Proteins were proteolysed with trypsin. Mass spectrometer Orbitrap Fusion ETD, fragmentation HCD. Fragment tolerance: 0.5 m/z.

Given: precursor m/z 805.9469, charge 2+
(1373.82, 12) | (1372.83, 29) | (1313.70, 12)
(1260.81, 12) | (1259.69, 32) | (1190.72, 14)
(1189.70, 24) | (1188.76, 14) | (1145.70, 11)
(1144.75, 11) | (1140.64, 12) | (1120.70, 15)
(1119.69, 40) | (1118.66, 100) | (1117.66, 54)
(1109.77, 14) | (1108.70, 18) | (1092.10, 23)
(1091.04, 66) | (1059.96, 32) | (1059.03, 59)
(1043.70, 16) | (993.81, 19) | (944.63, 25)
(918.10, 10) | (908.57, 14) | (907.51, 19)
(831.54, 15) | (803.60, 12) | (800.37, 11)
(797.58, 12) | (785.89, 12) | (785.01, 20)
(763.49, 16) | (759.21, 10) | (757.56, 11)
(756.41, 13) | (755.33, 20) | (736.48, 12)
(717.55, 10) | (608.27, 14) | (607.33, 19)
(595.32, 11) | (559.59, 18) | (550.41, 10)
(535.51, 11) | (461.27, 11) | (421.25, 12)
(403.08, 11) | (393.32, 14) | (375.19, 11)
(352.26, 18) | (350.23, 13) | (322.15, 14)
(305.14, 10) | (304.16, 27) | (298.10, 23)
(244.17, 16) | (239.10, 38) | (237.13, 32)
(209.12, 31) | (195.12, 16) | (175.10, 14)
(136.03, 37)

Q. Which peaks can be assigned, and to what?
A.
  239.10 b2
  1259.69 y11
  1372.83 y12
  304.16 y2
  944.63 y8
  1189.70 b11-NH3
  352.26 b3
  1043.70 y9
  831.54 y7
  175.10 y1
  1188.76 b11-H2O
  1190.72 b11-NH3 isotope
  1260.81 y11 isotope
  1373.82 y12 isotope
  1144.75 y10
  717.55 y6

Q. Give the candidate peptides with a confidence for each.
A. THIDTVINALKTER - 0.99

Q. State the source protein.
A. AP-2 complex subunit alpha-1 (Ap2a1, P17426), residues 368 to 381.

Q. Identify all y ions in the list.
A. y1, y2, y6, y7, y8, y9, y10, y11 and y12.

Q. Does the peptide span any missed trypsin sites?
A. 1, namely after K11.

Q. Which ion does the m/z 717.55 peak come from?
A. m/z 717.55 is y6: the last 6 residues (ALKTER), charge 1+.